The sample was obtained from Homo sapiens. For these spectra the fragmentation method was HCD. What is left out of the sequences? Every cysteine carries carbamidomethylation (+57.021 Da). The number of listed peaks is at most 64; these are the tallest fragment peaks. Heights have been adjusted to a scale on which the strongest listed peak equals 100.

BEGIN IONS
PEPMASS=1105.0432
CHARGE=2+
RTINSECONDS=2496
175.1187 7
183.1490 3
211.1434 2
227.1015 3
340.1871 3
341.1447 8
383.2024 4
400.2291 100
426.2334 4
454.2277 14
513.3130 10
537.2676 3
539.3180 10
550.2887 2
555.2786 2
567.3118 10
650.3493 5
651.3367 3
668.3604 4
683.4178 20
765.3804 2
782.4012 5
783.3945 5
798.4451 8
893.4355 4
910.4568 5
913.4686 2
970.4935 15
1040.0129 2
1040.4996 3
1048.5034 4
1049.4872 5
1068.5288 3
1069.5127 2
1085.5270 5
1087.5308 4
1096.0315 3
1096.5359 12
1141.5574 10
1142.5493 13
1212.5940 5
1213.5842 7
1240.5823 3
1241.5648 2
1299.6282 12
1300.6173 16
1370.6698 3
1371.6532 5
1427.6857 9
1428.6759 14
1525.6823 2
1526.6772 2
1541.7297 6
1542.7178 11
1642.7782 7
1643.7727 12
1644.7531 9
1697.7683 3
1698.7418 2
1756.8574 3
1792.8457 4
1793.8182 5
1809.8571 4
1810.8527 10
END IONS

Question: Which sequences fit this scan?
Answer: LPENLTNGASAGNGDDGLIPQR 0.99

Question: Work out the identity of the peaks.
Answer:
| m/z | ion |
|---|---|
| 175.1187 | y1+ |
| 400.2291 | y3+ |
| 513.3130 | y4+ |
| 683.4178 | y6+ |
| 798.4451 | y7+ |
| 913.4686 | y8+ |
| 970.4935 | y9+ |
| 1141.5574 | y11+ |
| 1212.5940 | y12+ |
| 1299.6282 | y13+ |
| 1370.6698 | y14+ |
| 1427.6857 | y15+ |
| 1541.7297 | y16+ |
| 1642.7782 | y17+ |
| 1048.5034 | y21++ |
| 211.1434 | b2+ |
| 340.1871 | b3+ |
| 454.2277 | b4+ |
| 567.3118 | b5+ |
| 668.3604 | b6+ |
| 782.4012 | b7+ |
| 910.4568 | b9+ |
| 1068.5288 | b11+ |
| 1526.6772 | b16+ |
| 1809.8571 | b19+ |
| 383.2024 | y3-NH3+ |
| 550.2887 | b5-NH3+ |
| 650.3493 | b6-H2O+ |
| 651.3367 | b6-NH3+ |
| 765.3804 | b7-NH3+ |
| 893.4355 | b9-NH3+ |
| 1792.8457 | b19-NH3+ |
| 183.1490 | a2+ |
| 426.2334 | a4+ |
| 539.3180 | a5+ |
| 1096.0315 | parent-H2O++ |
| 1096.5359 | parent-NH3++ |
| 227.1015 | PE internal |
| 341.1447 | PEN internal |
| 555.2786 | PENLT internal |
| 1643.7727 | y17+ 13C |

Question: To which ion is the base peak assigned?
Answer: Identity of m/z 400.2291: y3+ - the last 3 residues (PQR), charge 1+.

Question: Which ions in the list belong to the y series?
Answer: y1, y3, y4, y6, y7, y8, y9, y11, y12, y13, y14, y15, y16, y17 and y21.

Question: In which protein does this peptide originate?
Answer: POTE ankyrin domain family member B2 (POTEB2, H3BUK9), residues 392 to 413 (other genes whose proteins hold it: 4).